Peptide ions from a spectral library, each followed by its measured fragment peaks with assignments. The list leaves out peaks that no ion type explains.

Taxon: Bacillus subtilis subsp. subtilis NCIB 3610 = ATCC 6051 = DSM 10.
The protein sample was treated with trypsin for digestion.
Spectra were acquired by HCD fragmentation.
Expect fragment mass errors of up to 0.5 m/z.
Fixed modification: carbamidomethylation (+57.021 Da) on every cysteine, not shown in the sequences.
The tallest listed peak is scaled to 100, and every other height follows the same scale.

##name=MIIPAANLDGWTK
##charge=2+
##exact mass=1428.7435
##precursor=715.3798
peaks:
217.20 = 100 = a2
227.10 = 4 = b2-18
245.10 = 94 = b2
248.13 = 7 = y2
358.18 = 11 = b3
491.21 = 19 = y4
492.28 = 4 = y4 isotope
536.91 = 64 = y10^2+
593.44 = 16 = y11^2+
606.10 = 10 = y5
706.39 = 5 = parent-18^2+
719.25 = 7 = y6
833.32 = 10 = y7
904.38 = 15 = y8
905.33 = 6 = y8 isotope
975.42 = 16 = y9
976.53 = 6 = y9 isotope
1055.37 = 5 = y10-17
1072.51 = 86 = y10
1073.64 = 33 = y10 isotope
1185.59 = 9 = y11
1186.76 = 5 = y11 isotope
END
Confidence: 0.99

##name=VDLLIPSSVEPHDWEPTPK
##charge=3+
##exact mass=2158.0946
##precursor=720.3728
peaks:
215.15 = 12 = b2
226.16 = 12 = y2-18
227.16 = 29 = y2-17
244.21 = 39 = y2
300.15 = 25 = a3
310.17 = 19 = b3-18
328.16 = 100 = b3
441.20 = 36 = b4
505.40 = 12 = y8^2+
668.09 = 14 = y11^2+
702.29 = 57 = b13^2+
711.21 = 18 = y12^2+
803.48 = 77 = y14^2+
860.10 = 16 = y15^2+
973.22 = 19 = y17^2+
1106.52 = 35 = y9
END
Confidence: 0.99